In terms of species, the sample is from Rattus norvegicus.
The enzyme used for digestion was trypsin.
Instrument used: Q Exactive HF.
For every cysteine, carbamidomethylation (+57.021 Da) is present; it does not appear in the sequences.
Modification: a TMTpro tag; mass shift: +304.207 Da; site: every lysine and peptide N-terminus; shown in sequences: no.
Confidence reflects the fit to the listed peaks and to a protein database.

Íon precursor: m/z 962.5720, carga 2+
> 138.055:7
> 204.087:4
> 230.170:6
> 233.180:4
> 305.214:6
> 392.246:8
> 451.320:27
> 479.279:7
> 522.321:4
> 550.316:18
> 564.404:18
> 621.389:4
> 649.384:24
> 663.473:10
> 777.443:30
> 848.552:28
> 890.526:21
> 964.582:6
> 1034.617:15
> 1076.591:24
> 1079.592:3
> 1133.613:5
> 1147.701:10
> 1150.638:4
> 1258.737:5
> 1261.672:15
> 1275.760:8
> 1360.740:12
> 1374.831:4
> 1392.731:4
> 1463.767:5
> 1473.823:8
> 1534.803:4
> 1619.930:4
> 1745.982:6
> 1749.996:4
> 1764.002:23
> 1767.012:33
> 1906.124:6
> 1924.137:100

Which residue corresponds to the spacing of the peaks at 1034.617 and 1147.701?
The step is 113.084; leucine or isoleucine (L/I) has residue mass 113.084 and matches it.

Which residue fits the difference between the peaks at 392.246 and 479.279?
The gap equals 87.033 and corresponds to serine (S), which has a residue mass of 87.032.

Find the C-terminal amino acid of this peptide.
Lysine (K).

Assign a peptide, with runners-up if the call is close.
* SSAVQLADGQVLK	very high

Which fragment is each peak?
1924.137 (prec), 777.443 (b5), 848.552 (y5), 451.320 (y1), 1076.591 (b8), 649.384 (b4), 890.526 (b6), 564.404 (y2), 550.316 (b3), 1034.617 (y7), 1261.672 (b10), 1360.740 (b11), 663.473 (y3), 1147.701 (y8), 1275.760 (y9), 1473.823 (b12), 392.246 (b1), 479.279 (b2), 305.214 (tag ion), 1258.737 (y9-NH3), 1133.613 (b9), 621.389 (a4), 522.321 (a3), 1374.831 (y10)

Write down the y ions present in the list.
y1, y2, y3, y5, y7, y8, y9 and y10.

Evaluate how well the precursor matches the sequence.
The calculated value is m/z 962.5716, and the resulting error is +0.4 ppm.

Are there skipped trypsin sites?
Zero missed sites.

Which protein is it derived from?
Elongator complex protein 1 (Elp1, Q8VHU4), residues 567 to 579; the same sequence is also encoded elsewhere (other genes: 1).